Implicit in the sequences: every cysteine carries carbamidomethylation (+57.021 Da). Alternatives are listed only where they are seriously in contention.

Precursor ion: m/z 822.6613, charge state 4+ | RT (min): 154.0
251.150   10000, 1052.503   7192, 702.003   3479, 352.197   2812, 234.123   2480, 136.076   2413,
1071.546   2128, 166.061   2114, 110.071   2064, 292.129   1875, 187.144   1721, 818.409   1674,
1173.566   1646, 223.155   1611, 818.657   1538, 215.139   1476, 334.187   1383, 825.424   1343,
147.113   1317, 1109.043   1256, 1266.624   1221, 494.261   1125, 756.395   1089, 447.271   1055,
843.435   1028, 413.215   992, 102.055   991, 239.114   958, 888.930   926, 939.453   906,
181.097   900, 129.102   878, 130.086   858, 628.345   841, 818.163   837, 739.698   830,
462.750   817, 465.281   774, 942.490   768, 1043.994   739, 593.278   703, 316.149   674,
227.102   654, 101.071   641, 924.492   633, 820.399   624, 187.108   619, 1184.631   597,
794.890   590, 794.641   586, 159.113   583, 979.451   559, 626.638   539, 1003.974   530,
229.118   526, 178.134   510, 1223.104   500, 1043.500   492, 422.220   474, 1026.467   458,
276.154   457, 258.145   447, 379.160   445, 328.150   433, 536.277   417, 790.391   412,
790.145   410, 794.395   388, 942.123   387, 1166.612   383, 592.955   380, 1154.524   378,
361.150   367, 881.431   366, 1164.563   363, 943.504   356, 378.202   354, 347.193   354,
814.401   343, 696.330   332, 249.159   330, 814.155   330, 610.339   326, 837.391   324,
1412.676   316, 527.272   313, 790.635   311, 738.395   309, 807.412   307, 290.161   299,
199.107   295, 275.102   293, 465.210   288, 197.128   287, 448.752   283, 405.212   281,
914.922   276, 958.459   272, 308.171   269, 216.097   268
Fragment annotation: 101.071: Q immonium, 102.055: E immonium, 110.071: H immonium, 129.102: y(1)-H2O, 130.086: y(1)-NH3, 136.076: Y immonium, 147.113: y(1), 159.113: int(SV-CO), 187.108: int(SV), 187.144: int(TI-CO), 197.128: int(TI-H2O), 199.107: int(PE-CO), 215.139: int(TI), 216.097: int(QS), 223.155: a(2), 227.102: int(PE), 229.118: int(VE), 239.114: int(HT), 251.150: b(2), 258.145: y(2)-H2O, 276.154: y(2), 292.129: int(YQ), 316.149: int(SVE), 328.150: int(PET), 334.187: b(3)-H2O, 347.193: y(3), 352.197: b(3), 361.150: int(YQS-H2O), 378.202: int(TIY), 379.160: int(YQS), 405.212: int(IYQ), 413.215: b(7)-H2O++, 422.220: b(7)++, 447.271: b(4)-H2O, 462.750: b(8)-H2O++, 465.210: int(PETH), 465.281: b(4), 494.261: y(4), 527.272: b(9)-H2O++, 536.277: b(9)++, 592.955: y(14)+++, 610.339: b(5)-H2O, 626.638: y(15)+++, 628.345: b(5), 702.003: y(17)+++, 738.395: b(6)-H2O, 739.698: y(18)+++, 818.163: precursor-H2O++++, 818.409: precursor-NH3++++, 818.657: precursor-NH3++++ 13C, 820.399: y(13)++, 825.424: b(7)-H2O, 843.435: b(7), 888.930: y(14)++, 924.492: b(8)-H2O, 939.453: y(15)++, 1003.974: y(16)++, 1026.467: y(8), 1043.500: y(17)-H2O++, 1043.994: y(17)-NH3++, 1052.503: y(17)++, 1071.546: b(9), 1109.043: y(18)++, 1154.524: y(9), 1164.563: y(19)-H2O++, 1166.612: b(10)-H2O, 1173.566: y(19)++, 1184.631: b(10), 1223.104: y(20)++, 1266.624: y(21)++
Interpretation: LHTIYQSVELPETHQMLLQTCRDFAEK (confidence 99%)
Theoretical neutral mass: 3286.6115 Da | Backbone bonds with an ion: 19 of 26 | Precursor neutral mass: 3286.616 Da | Order not shown by the fragments: L1-H2, Q15-L18, T20-D23

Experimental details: Material from Homo sapiens was analysed. The sample: method: Q Exactive, LC-MS/MS. Peptide fragmentation: HCD.